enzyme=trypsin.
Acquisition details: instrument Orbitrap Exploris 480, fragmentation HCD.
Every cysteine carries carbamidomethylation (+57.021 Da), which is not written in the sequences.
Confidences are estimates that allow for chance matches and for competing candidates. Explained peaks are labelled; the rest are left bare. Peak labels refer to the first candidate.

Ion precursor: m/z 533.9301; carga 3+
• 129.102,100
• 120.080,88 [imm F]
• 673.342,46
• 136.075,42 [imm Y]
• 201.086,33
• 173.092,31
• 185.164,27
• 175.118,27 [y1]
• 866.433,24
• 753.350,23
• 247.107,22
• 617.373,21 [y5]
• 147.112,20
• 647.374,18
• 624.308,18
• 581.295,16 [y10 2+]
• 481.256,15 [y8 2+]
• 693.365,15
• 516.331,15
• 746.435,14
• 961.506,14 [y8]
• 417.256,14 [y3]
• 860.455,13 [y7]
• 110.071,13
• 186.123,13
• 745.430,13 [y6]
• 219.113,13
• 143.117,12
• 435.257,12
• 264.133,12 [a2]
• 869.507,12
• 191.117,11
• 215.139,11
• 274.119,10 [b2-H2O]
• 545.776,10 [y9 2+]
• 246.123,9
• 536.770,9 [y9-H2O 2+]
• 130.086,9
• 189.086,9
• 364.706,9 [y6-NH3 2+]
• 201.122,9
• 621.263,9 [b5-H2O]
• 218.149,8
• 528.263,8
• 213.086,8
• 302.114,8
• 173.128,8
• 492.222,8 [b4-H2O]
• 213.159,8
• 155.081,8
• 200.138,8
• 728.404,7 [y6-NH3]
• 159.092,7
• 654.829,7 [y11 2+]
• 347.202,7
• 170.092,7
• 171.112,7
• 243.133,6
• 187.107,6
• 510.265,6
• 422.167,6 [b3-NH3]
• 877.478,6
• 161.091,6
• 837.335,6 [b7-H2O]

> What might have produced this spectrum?
QYFAETDQTVNKR (very strong, 99%)

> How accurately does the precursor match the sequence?
The calculated m/z comes out at 533.9302, for an error of -0.3 ppm.

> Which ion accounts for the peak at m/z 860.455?
m/z 860.455 represents y7, namely the last 7 residues (DQTVNKR), charge 1+.